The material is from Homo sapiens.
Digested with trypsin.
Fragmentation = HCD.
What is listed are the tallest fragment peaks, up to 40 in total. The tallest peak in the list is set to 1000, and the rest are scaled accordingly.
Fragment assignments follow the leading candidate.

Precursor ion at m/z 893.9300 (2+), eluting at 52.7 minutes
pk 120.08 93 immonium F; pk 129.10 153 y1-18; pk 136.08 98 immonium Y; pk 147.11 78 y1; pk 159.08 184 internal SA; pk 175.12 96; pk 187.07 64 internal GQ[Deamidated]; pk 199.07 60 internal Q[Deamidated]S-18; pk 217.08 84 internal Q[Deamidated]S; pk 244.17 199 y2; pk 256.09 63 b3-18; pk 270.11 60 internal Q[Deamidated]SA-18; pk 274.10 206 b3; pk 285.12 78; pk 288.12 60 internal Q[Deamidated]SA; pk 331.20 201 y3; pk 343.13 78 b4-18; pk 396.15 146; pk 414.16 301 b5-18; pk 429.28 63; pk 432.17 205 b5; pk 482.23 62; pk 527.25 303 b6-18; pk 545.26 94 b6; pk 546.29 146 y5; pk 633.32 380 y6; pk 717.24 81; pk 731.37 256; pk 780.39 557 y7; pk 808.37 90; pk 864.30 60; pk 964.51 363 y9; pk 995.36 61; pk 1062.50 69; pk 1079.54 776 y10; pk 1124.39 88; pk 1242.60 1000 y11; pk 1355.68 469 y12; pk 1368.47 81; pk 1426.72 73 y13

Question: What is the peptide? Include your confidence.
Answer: SGQ[Deamidated]SALYDALFSSQSPK
Assignment confidence: near certain

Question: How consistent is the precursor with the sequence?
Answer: m/z (calc) = 893.9283; error = +1.9 ppm.

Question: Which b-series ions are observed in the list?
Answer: b3, b5 and b6.

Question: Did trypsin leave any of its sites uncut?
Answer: No site was missed.